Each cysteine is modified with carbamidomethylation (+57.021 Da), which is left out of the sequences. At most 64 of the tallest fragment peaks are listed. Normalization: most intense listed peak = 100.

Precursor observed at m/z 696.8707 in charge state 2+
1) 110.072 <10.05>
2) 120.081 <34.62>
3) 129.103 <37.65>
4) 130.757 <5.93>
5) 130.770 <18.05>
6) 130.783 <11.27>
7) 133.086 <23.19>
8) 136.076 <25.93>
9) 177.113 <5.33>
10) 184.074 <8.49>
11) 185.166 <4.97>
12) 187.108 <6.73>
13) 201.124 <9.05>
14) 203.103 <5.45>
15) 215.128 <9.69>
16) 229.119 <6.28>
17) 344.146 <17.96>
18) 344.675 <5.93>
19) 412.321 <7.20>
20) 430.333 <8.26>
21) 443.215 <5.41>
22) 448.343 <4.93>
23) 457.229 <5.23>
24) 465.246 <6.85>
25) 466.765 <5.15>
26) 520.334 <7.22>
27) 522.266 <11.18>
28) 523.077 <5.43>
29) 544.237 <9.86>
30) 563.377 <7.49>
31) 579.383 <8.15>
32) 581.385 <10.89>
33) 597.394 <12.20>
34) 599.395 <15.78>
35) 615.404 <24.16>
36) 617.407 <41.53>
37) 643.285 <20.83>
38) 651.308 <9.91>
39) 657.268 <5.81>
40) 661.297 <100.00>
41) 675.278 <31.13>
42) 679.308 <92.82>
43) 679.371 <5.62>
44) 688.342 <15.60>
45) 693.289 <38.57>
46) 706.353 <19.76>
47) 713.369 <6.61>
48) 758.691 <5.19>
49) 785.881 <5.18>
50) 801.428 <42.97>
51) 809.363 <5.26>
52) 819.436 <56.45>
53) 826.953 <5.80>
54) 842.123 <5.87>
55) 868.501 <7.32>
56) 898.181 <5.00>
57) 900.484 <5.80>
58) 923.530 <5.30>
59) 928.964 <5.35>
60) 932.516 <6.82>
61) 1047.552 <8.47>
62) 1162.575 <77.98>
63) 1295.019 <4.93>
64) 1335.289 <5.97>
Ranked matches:
1. HVDLGPSILDDVL 0.99
Mods: none | Calculated mass: 1391.7296 Da | Share of listed intensity explained: 28% | Bonds covered: 7 of 12 | Protein match: Cdc42 effector protein 2 (CDC42EP2, O14613) | Location: 184-196 | Protein's organism: Homo sapiens | Precursor neutral mass: 1391.727 Da
Fragment assignments:
465.246: b4
522.266: b5
706.353: b7
819.436: b8
932.516: b9
466.765: b9++
1047.552: b10
1162.575: b11
443.215: y4-H2O
688.342: b7-H2O
344.675: b7-H2O++
801.428: b8-H2O
344.146: int LDD
457.229: int ILDD
110.072: immonium H

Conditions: Species sampled: Homo sapiens. Digestion protocol: none (no protease). MS/MS acquired on Q Exactive HF.